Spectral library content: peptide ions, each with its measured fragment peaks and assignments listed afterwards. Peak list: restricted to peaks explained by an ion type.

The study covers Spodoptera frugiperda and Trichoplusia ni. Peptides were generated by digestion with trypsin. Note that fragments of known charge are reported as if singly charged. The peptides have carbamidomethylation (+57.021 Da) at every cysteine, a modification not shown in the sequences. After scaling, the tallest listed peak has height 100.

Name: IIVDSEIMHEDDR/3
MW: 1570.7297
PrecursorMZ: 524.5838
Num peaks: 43
110.072 13 imm(H)
158.092 3 y1-NH3+
175.071 3 internal DS-CO
175.119 40 y1+
185.056 4 internal DS-H2O
185.165 14 internal IV-CO
187.108 10 internal VD-CO
189.087 4 internal SE-CO
199.071 5 internal SE-H2O
199.180 100 a2+
203.066 6 internal DS
213.160 3 internal IV
215.103 19 internal VD
217.082 16 internal SE
227.175 26 b2+
267.109 4 internal HE
269.107 6 internal MH
273.119 3 y2-NH3+
284.124 8 internal VDS-H2O
290.146 66 y2+
302.135 9 internal VDS
314.098 18 internal DSE-H2O
328.187 3 internal IVD
330.166 7 internal SEI
332.108 15 internal DSE
382.136 6 internal HED
405.173 10 y3+
431.177 11 internal VDSE
445.193 8 internal DSEI
497.162 3 internal HEDD
513.177 4 internal MHED
534.215 19 y4+
654.250 3 y5-NH3+
671.274 66 y5+
802.313 76 y6+
915.398 37 y7+
1026.428 5 y8-H2O+
1044.438 10 y8+
1113.459 3 y9-H2O+
1131.473 33 y9+
1228.483 2 y10-H2O+
1246.499 33 y10+
1345.565 15 y11+
Estimated confidence: 99%

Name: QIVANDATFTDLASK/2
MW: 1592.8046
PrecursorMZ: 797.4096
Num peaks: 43
120.081 9 imm(F)
129.102 15 y1-H2O+
130.086 7 y1-NH3+
143.118 5 internal VA-CO
147.113 13 y1+
171.113 6 internal VA
185.165 14 internal IV-CO
186.087 4 internal AN
213.160 6 internal IV
214.155 100 a2+
216.134 5 y2-H2O+
224.139 25 b2-H2O+
225.123 7 b2-NH3+
230.077 6 internal ND
234.145 23 y2+
242.150 40 b2+
285.155 4 internal VAN
301.114 12 internal AND
305.182 18 y3+
323.207 14 b3-H2O+
324.191 29 b3-NH3+
341.218 13 b3+
364.150 4 internal FTD
394.246 5 b4-H2O+
395.229 5 b4-NH3+
400.184 4 internal VAND
418.266 19 y4+
465.198 4 internal TFTD
533.295 11 y5+
623.315 4 b6-H2O+
624.303 5 b6-NH3+
634.341 16 y6+
694.349 3 b7-H2O+
781.410 18 y7+
795.395 5 b8-H2O+
882.456 18 y8+
953.495 18 y9+
1068.522 13 y10+
1158.542 9 b11-H2O+
1182.562 14 y11+
1236.583 4 y12-NH3+
1253.601 22 y12+
1352.668 20 y13+
Estimated confidence: 99%

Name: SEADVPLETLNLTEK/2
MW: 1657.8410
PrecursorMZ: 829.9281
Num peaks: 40
129.102 6 y1-H2O+
147.113 6 y1+
183.149 16 internal PL-CO
187.071 8 internal AD
187.108 8 internal DV-CO
189.087 36 a2+
199.071 6 b2-H2O+
211.144 13 internal PL
215.103 4 internal DV
217.082 100 b2+
228.134 4 internal LN
243.134 7 internal LE
258.145 7 y2-H2O+
270.108 6 b3-H2O+
276.155 4 y2+
286.140 5 internal ADV
288.119 27 b3+
298.103 6 internal EAD-H2O
316.114 6 internal EAD
329.182 4 internal TLN
340.186 16 internal PLE
377.203 9 y3+
385.134 17 b4-H2O+
403.146 63 b4+
441.235 8 internal PLET
474.219 13 a5+
484.204 8 b5-H2O+
490.288 6 y4+
502.214 6 b5+
554.322 4 internal PLETL
604.329 17 y5+
668.361 9 internal PLETLN
717.414 8 y6+
818.461 14 y7+
929.493 3 y8-H2O+
947.503 14 y8+
1060.588 8 y9+
1139.623 10 y10-H2O+
1157.641 84 y10+
1256.708 3 y11+
Estimated confidence: 99%

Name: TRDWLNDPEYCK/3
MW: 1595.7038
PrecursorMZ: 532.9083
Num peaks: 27
129.102 21 y1-H2O+
130.086 11 y1-NH3+
133.043 13 imm(C(cam))
136.076 22 imm(Y)
147.113 18 y1+
159.092 32 imm(W)
199.108 14 internal PE-CO
227.103 26 internal PE
230.077 11 internal ND
241.130 12 b2-NH3+
289.134 7 y2-H2O+
307.143 50 y2+
324.100 12 internal YC
356.156 8 b3-NH3+
373.183 39 b3+
390.165 12 internal PEY
470.207 37 y3+
531.268 26 a4+
559.263 60 b4+
581.238 18 y4-H2O+
599.247 19 y4+
644.352 42 a5+
672.347 30 b5+
696.301 100 y5+
786.390 15 b6+
884.389 11 b7-NH3+
901.416 23 b7+
Estimated confidence: 99%